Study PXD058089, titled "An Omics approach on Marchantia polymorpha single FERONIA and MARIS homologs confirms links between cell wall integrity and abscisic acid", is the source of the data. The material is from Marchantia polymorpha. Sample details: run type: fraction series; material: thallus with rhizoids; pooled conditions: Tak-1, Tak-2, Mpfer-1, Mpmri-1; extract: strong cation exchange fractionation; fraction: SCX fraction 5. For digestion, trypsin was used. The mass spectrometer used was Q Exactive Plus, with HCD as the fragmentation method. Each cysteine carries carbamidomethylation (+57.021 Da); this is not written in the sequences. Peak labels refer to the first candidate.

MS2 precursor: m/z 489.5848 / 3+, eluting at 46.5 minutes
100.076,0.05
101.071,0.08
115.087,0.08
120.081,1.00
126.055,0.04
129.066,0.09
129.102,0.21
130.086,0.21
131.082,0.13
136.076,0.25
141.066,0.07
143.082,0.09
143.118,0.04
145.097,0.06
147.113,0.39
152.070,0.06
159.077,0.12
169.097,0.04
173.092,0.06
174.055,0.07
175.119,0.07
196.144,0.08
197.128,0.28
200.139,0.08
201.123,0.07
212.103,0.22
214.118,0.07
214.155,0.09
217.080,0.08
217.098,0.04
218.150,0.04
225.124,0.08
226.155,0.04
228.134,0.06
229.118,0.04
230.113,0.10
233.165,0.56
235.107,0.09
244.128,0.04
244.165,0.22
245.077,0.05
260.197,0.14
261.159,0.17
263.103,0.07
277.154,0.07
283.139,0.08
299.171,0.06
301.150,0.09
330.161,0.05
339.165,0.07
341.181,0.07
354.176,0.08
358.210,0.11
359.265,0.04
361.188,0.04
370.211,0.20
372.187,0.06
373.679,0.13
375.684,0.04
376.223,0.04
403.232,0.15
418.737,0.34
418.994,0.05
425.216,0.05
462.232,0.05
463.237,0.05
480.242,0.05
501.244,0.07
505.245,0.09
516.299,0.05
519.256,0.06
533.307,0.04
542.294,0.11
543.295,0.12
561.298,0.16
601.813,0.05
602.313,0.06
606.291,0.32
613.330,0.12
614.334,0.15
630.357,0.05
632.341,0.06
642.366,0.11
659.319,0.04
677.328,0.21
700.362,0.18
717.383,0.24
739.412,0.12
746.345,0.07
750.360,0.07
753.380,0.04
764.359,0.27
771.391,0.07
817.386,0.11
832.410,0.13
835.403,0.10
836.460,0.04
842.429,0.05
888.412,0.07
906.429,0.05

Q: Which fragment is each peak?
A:
147.11: y1
244.17: y2
358.21: y3
505.25: y4
606.29: y5
677.33: y6
339.17: y6++
764.36: y7
835.40: y8
906.43: y9
261.16: b2
561.30: b6
632.34: b7
129.10: y1-H2O
130.09: y1-NH3
226.16: y2-H2O
341.18: y3-NH3
542.29: y5-CH4SO
613.33: y6-CH4SO
659.32: y6-H2O
330.16: y6-H2O++
700.36: y7-CH4SO
746.35: y7-H2O
373.68: y7-H2O++
817.39: y8-H2O
888.41: y9-H2O
543.30: b6-H2O
614.33: b7-H2O
233.17: a2
533.31: a6
115.09: int AA-CO
131.08: int GT-CO
141.07: int GT-H2O
143.08: int AA
145.10: int TA-CO
159.08: int GT
173.09: int TA
212.10: int NP
214.12: int AAA
230.11: int GTA
244.13: int TAA
301.15: int GTAA
120.08: F immonium

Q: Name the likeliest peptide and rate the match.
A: FIGTAAAASATM[Oxidation]NPK (0.90)

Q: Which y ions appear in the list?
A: y1, y2, y3, y4, y5, y6, y7, y8 and y9.

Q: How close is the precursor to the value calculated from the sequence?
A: Calculation gives m/z 489.5818, hence an error of +6.2 ppm.

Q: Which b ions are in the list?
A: b2, b6 and b7.